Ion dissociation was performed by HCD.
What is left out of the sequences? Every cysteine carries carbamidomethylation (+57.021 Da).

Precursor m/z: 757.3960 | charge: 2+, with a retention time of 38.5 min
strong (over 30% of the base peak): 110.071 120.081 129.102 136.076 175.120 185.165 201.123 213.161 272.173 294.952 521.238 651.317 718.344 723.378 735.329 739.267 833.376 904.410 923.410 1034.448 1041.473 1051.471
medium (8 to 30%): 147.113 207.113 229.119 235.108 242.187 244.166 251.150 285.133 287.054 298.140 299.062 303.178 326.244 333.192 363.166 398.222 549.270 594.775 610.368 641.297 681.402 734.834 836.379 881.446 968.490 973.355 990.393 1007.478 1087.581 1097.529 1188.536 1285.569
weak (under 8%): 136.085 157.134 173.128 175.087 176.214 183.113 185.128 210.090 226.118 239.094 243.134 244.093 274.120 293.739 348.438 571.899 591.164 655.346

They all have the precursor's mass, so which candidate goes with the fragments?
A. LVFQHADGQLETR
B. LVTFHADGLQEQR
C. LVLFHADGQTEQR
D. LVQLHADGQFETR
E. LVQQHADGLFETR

Answer: C (LVLFHADGQTEQR).

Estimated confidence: high
Fragment assignments:
110.071,H immonium
120.081,F immonium
175.120,y1
185.165,a2
213.161,b2
244.093,int(ADG)
285.133,int(FH)
303.178,y2
326.244,b3
398.222,int(LFH)
521.238,y9^2+
594.775,y10^2+
610.368,b5
651.317,y11^2+
681.402,b6
718.344,y6
833.376,y7
904.410,y8
1041.473,y9
1188.536,y10